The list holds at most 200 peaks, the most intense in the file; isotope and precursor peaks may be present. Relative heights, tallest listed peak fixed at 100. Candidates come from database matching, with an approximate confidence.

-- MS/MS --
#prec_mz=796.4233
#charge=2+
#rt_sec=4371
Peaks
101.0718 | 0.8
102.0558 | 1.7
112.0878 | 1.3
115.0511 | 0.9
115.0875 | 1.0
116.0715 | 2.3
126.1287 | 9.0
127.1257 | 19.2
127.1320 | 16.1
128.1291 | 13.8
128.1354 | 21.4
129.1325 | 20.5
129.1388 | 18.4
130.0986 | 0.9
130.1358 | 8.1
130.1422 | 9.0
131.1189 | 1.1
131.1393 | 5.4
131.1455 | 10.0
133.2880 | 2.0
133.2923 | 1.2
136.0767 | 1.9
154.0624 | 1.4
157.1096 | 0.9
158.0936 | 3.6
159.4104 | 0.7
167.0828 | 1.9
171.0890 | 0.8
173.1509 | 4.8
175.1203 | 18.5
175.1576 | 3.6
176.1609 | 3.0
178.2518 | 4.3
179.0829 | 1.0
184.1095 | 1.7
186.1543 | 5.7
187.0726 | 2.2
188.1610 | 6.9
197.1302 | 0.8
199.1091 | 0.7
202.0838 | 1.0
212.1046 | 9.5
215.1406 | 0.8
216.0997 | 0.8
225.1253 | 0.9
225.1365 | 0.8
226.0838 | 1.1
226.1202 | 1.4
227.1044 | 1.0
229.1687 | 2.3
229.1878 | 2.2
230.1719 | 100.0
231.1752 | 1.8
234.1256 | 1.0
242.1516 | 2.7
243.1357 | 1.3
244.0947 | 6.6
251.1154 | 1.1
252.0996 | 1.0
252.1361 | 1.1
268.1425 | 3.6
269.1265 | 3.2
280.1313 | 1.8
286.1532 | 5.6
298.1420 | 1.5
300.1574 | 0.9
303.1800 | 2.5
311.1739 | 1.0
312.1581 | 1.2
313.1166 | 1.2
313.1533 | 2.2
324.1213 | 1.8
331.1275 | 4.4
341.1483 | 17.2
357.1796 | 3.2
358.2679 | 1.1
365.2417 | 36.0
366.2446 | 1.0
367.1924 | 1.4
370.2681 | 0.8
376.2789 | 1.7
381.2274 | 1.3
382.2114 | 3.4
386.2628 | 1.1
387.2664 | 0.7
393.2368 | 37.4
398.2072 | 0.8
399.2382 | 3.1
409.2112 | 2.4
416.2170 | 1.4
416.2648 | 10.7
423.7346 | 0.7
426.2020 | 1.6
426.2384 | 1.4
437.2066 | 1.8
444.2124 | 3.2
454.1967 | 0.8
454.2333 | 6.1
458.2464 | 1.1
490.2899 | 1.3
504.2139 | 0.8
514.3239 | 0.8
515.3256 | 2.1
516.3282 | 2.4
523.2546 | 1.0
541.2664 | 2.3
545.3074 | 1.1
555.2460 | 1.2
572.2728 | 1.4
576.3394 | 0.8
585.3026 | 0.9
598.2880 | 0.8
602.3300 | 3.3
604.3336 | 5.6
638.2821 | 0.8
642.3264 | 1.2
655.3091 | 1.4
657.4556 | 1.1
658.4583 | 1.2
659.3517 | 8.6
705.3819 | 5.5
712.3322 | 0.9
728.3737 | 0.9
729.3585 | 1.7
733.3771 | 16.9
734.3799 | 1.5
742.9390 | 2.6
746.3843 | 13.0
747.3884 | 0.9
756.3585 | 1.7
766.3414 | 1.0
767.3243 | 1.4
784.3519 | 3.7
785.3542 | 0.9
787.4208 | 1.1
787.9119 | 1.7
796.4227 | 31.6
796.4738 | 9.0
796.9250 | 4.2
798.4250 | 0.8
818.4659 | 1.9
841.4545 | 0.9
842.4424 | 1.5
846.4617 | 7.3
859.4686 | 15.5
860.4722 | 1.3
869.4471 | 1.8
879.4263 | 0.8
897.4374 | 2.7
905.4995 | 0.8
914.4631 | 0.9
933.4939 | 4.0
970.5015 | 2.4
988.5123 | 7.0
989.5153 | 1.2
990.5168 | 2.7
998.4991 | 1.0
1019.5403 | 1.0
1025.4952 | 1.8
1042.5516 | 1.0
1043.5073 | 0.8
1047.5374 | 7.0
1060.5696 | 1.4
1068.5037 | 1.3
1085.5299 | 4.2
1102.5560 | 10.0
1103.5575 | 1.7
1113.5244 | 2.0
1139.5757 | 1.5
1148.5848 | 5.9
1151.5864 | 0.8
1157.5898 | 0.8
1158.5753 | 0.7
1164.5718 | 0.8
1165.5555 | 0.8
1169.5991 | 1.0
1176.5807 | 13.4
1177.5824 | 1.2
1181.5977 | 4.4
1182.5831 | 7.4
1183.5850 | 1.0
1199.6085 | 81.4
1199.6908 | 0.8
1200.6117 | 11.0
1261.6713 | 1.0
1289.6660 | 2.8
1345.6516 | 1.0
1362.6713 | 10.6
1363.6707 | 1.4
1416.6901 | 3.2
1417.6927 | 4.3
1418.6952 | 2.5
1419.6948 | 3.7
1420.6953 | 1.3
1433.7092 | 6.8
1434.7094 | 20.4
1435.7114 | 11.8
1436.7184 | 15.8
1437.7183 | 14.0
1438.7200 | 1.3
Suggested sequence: [TMT6plex]-YPNELSGGELQR - 99%
Formula: C66[13C]4H111N18[15N]O23
Error: +7.3 ppm
Bonds covered: 11 of 11
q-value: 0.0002
Protein match: ABC transporter related (Dhaf_1275, B8G214)
Position in protein: 119-130
Organism: Desulfitobacterium hafniense
Matched peaks: cleaved tag (230.1719); y(11) (1199.6085); b(1) (393.2368); a(1) (365.2417); parent++ (796.4227); reporter (128.1354); reporter (129.1325); reporter (127.1257); y(1) (175.1203); reporter (129.1388); int PNE (341.1483); b(4) (733.3771); reporter (127.1320); y(8) (859.4686); reporter (128.1291); b(9) (1176.5807); y(7) (746.3843); y(11) M+1 (1200.6117); y(3) (416.2648); y(10) (1102.5560); reporter (131.1455); int PN (212.1046); reporter (130.1422); reporter (126.1287); y(6) (659.3517); reporter (130.1358); y(11)-NH3 (1182.5831); b(5) (846.4617); b(8) (1047.5374); y(9) (988.5123); int NE (244.0947); int PNEL (454.2333); a(9) (1148.5848); y(2)-NH3 (286.1532); b(3) (604.3336); a(4) (705.3819); reporter (131.1393); y(11)-H2O (1181.5977); int SGGE (331.1275); y(10)-NH3 (1085.5299); parent++ M+1 (796.9250); b(6) (933.4939); y(1)-NH3 (158.0936); y(5) (602.3300); int NEL (357.1796); int NELS (444.2124); y(3)-NH3 (399.2382); b(10) (1289.6660); b(7) (990.5168); int LQ (242.1516); y(2) (303.1800); y(9)-H2O (970.5015); int PNELS (541.2664); int GE (187.0726); a(5) (818.4659); Imm-Y (136.0767); cleaved tag M+1 (231.1752); y(7)-NH3 (729.3585); parent-NH3++ (787.9119); Imm-E (102.0558); y(10) M+1 (1103.5575); int PN-CO (184.1095); y(8)-NH3 (842.4424); b(4) M+1 (734.3799); y(8) M+1 (860.4722); Imm-R-NH3 (112.0878); b(2) (490.2899); int EL (243.1357); y(6)-NH3 (642.3264); y(9) M+1 (989.5153); b(9) M+1 (1177.5824); y(4) (545.3074); int NE-H2O (226.0838); parent-H2O++ (787.4208); y(11)-NH3 M+1 (1183.5850); a(1) M+1 (366.2446); int SGG (202.0838); a(10) (1261.6713); a(8) (1019.5403); y(7)-H2O (728.3737); int EL-H2O (225.1253); y(8)-H2O (841.4545); int GEL (300.1574); int GG (115.0511); y(7) M+1 (747.3884); y(5)-NH3 (585.3026); y(1)-H2O (157.1096); Imm-Q (101.0718); int EL-CO (215.1406); a(6) (905.4995); int PNELSG (598.2880); int NE-CO (216.0997); a(3) (576.3394); b(9)-H2O (1158.5753)

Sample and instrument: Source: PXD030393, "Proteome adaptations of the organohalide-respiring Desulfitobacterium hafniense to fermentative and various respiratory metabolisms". Sample source (organism): Desulfitobacterium hafniense DCB-2. Recorded for this sample: strain: DCB-2; material: cells; extract: OFF-Gel peptide fraction; fraction: 02. Proteins were subjected to digestion with trypsin. Spectra were recorded on Orbitrap Fusion Lumos using HCD fragmentation.